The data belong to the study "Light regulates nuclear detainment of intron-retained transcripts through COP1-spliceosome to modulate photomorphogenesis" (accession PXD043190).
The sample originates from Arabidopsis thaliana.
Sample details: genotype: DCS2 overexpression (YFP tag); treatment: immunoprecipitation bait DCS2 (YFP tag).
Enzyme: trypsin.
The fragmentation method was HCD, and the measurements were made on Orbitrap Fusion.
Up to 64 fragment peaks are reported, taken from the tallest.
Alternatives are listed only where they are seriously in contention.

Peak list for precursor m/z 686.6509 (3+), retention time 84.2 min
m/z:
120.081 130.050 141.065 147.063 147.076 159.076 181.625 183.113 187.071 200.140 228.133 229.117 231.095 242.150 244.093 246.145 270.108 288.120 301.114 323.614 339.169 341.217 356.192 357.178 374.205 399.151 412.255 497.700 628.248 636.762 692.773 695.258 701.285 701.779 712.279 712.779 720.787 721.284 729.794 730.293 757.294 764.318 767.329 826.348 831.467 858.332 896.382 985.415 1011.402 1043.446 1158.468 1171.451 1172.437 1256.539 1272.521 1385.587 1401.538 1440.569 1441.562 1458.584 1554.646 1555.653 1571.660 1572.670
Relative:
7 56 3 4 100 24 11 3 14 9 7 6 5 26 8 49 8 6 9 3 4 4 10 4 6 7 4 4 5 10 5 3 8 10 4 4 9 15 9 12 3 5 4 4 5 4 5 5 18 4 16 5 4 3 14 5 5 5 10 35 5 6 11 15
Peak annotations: immonium F at 120.08; y(1)-NH3+ at 130.05; y(1)+ at 147.08; a(2)+ at 159.08; b(2)+ at 187.07; y(2)-H2O+ at 228.13; y(2)-NH3+ at 229.12; int. IQ at 242.15; int. NE at 244.09; y(2)+ at 246.15; b(3)-H2O+ at 270.11; b(3)+ at 288.12; int. NEG at 301.11; int. IQV at 341.22; y(3)-H2O+ at 356.19; y(3)-NH3+ at 357.18; y(3)+ at 374.21; b(4)-H2O+ at 399.15; int. GIIQ at 412.26; b(9)-NH3++ at 497.70; b(11)-NH3++ at 628.25; b(11)++ at 636.76; b(12)-NH3++ at 692.77; b(12)++ at 701.29; b(13)-H2O++ at 720.79; b(13)-NH3++ at 721.28; b(13)++ at 729.79; b(13)++ M+1 at 730.29; b(7)+ at 767.33; b(8)+ at 896.38; b(9)+ at 1011.40; b(10)+ at 1158.47; b(11)+ at 1272.52; b(12)+ at 1401.54; b(13)-H2O+ at 1440.57; b(13)-NH3+ at 1441.56; b(13)+ at 1458.58; b(14)-NH3+ at 1554.65; b(14)-NH3+ M+1 at 1555.65; b(14)+ at 1571.66; b(14)+ M+1 at 1572.67
Candidate: DATEVNHEDFNEGIIQVQ
P(correct): 99%
Elemental formula: C87H132N24O34
Calculated monoisotopic mass: 2056.9338 Da
Matched intensity: 84%
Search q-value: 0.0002
Cleavage: one end was not made by the enzyme
Order not shown by the fragments: D1-A2, E4-H7